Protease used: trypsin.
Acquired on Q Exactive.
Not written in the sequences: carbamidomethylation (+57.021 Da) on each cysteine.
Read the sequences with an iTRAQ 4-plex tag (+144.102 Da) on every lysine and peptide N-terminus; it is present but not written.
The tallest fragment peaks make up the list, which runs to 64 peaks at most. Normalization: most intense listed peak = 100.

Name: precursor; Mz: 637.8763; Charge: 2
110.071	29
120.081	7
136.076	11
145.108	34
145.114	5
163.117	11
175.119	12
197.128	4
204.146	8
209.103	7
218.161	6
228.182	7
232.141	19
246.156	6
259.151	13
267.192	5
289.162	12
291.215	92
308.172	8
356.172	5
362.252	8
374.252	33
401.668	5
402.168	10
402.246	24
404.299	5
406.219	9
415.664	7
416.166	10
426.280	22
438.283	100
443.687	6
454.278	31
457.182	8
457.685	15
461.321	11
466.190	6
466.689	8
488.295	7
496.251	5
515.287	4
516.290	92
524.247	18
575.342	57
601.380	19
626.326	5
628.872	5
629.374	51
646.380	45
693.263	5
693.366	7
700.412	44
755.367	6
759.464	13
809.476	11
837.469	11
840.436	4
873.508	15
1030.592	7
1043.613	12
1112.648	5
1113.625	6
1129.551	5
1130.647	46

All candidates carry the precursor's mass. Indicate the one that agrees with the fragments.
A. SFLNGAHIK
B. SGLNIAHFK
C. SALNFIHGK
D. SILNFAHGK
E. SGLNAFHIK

Which one? B, SGLNIAHFK. Matches (b and y ions) = 4 for A, 14 for B, 3 for C, 3 for D and 9 for E.

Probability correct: 99%
Explained peaks: Imm-H = 110.071, Imm-F = 120.081, intact tag = 145.108, a1 = 204.146, AH internal = 209.103, b1 = 232.141, b2 = 289.162, y1 = 291.215, AHF internal = 356.172, a3 = 374.252, b3 = 402.246, y2 = 438.283, a4 = 488.295, b4 = 516.290, y3 = 575.342, a5 = 601.380, prec-18^2 = 628.872, b5 = 629.374, y4 = 646.380, b6 = 700.412, y5 = 759.464, a7 = 809.476, b7 = 837.469, y6 = 873.508, y8 = 1043.613